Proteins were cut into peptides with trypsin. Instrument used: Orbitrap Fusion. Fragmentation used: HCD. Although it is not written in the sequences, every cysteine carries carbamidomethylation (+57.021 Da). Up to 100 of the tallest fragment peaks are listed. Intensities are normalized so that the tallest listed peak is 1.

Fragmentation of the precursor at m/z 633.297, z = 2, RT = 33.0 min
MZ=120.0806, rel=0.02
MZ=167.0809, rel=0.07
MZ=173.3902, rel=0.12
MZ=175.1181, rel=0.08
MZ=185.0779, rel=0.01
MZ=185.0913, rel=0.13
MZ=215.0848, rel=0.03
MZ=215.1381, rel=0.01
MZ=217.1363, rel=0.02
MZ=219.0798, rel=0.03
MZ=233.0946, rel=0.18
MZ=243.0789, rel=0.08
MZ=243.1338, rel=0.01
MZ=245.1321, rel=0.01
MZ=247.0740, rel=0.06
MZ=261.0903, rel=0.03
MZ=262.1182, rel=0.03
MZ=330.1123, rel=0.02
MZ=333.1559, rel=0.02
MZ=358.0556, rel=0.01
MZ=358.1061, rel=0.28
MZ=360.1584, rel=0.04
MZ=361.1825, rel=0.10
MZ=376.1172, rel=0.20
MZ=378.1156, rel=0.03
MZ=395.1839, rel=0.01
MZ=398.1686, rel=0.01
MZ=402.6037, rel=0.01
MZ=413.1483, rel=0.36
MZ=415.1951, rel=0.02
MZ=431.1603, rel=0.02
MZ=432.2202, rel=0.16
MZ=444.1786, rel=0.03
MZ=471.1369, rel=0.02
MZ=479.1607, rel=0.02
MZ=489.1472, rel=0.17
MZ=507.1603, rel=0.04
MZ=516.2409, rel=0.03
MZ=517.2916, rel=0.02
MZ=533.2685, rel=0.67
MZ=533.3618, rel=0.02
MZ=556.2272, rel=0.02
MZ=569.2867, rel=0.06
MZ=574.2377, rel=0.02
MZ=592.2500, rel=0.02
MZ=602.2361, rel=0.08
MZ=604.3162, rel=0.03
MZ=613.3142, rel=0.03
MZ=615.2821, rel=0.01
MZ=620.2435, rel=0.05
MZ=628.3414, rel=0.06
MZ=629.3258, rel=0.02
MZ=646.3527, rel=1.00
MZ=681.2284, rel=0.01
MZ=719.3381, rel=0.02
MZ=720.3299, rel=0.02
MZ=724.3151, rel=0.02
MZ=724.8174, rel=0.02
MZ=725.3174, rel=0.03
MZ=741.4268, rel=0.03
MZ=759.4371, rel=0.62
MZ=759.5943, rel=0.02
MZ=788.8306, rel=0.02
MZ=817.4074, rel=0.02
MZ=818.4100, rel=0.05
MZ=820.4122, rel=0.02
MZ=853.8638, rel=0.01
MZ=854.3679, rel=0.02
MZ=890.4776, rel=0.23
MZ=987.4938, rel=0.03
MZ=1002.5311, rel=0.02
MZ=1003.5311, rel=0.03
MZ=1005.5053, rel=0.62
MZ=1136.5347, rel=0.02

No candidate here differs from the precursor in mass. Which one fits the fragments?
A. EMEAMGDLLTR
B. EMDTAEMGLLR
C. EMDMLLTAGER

C, i.e. EMDMLLTAGER. Totals of matched b and y ions: 4 for A, 6 for B and 13 for C.

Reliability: 99%
Annotated peaks: y1 at 175.1181 | internal LT at 215.1381 | internal ML-CO at 217.1363 | internal MD-CO at 219.0798 | a2 at 233.0946 | b2-H2O at 243.0789 | internal ML at 245.1321 | internal MD at 247.0740 | b2 at 261.0903 | b3-H2O at 358.1061 | internal DML at 360.1584 | y3 at 361.1825 | b3 at 376.1172 | internal MDM at 378.1156 | y4-NH3 at 415.1951 | y4 at 432.2202 | a4 at 479.1607 | b4-H2O at 489.1472 | b4 at 507.1603 | y5-NH3 at 516.2409 | y5 at 533.2685 | a5 at 592.2500 | b5-H2O at 602.2361 | b5 at 620.2435 | y6-H2O at 628.3414 | y6-NH3 at 629.3258 | y6 at 646.3527 | y7-H2O at 741.4268 | y7 at 759.4371 | y8 at 890.4776 | y9-H2O at 987.4938 | y9 at 1005.5053 | y10 at 1136.5347